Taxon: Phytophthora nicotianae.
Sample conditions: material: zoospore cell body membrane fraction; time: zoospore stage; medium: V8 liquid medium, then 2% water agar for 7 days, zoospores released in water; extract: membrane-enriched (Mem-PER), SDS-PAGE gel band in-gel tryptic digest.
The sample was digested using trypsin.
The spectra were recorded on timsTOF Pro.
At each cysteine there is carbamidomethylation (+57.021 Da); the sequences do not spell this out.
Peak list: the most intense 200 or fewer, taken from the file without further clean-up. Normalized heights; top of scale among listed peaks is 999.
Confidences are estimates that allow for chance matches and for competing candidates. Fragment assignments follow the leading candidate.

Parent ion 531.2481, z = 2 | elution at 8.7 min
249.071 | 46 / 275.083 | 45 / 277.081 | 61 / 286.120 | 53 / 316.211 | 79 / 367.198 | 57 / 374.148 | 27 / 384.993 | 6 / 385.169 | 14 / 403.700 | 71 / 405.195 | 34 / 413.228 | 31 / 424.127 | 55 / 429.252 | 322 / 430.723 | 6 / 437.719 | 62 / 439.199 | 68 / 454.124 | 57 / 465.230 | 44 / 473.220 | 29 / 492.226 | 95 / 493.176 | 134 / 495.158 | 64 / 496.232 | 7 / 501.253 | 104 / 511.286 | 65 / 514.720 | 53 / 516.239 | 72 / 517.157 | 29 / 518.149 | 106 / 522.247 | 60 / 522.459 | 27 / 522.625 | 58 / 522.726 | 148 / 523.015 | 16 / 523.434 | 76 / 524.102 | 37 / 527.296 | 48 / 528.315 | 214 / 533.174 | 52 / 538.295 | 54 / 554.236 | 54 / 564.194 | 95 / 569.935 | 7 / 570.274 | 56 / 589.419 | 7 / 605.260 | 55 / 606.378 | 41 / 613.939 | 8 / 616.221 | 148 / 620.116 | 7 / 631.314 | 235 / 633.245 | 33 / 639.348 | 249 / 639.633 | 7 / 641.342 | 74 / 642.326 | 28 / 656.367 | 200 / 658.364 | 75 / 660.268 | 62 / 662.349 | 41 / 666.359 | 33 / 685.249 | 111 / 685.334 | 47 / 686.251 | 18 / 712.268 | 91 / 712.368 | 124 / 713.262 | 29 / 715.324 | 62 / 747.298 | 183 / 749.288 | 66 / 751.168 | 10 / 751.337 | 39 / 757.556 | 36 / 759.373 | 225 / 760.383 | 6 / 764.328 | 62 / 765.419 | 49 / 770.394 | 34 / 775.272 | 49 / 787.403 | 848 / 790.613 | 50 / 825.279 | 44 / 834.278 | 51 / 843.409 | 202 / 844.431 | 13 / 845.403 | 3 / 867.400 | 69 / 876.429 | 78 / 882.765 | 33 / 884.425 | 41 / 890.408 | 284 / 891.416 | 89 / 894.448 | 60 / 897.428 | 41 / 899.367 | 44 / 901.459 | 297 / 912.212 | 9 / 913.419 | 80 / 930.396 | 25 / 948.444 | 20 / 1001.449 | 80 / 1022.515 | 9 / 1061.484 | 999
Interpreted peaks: b2 = 275.083; internal-NMQ = 374.148; y4 = 429.252; internal-NMQV = 473.220; y5-17 = 511.286; b4-17 = 517.157; precursor-18^2 = 522.247; precursor-17^2 = 522.726; y5 = 528.315; b5-17 = 616.221; b5 = 633.245; y6-17 = 639.348; y6 = 656.367; b6 = 747.298; y7-17 = 770.394; y7 = 787.403; y8-17 = 884.425; y8 = 901.459; precursor = 1061.484
Putative IDs:
* CNMQVNPAK, probability 99%
Monoisotopic mass: 1060.4794 Da | Explained intensity: 45% | Bonds covered: 6 of 8 | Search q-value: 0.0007 | Precursor neutral mass: 1060.482 Da | Residues whose order the peaks leave open: P7-K9